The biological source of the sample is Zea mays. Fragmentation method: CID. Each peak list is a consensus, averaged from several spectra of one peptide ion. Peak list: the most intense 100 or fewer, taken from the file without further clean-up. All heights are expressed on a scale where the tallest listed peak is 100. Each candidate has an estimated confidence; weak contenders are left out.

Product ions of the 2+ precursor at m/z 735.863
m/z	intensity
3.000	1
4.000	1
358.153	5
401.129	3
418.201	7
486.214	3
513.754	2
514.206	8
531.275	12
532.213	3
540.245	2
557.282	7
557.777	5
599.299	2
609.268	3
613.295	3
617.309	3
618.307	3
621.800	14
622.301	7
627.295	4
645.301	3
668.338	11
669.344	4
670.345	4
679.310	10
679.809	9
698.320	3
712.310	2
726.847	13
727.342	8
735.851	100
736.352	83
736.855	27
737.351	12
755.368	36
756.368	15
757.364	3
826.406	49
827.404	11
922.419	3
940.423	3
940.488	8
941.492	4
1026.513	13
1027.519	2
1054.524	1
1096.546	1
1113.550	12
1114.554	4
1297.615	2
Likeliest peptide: LDESSLASHLNER
Chance of being right: 0.99
Other possibilities: -
Modified residues: none | Formula: C60H99N19O24 | Theoretical neutral mass: 1469.7110 Da | Bond coverage: 10 of 12
Interpreted peaks:
* 358.153 = b3
* 418.201 = y3
* 513.754 = y9(2+)
* 514.206 = b5-H2O
* 531.275 = y4
* 532.213 = b5
* 557.282 = y10(2+)
* 557.777 = y10(2+)+i
* 613.295 = y11-NH3(2+)
* 617.309 = a6
* 621.800 = y11(2+)
* 622.301 = y11(2+)+i
* 627.295 = b6-H2O
* 645.301 = b6
* 668.338 = y5
* 669.344 = y5+i
* 670.345 = y5+2i
* 679.310 = y12(2+)
* 679.809 = y12(2+)+i
* 698.320 = b7-H2O
* 726.847 = precursor-H2O(2+)
* 727.342 = precursor-H2O(2+)+i
* 735.851 = precursor(2+)
* 736.352 = precursor(2+)+i
* 736.855 = precursor(2+)+2i
* 737.351 = precursor(2+)+3i
* 755.368 = y6
* 756.368 = y6+i
* 757.364 = y6+2i
* 826.406 = y7
* 827.404 = y7+i
* 922.419 = b9-H2O
* 940.423 = b9
* 1026.513 = y9
* 1027.519 = y9+i
* 1113.550 = y10
* 1114.554 = y10+i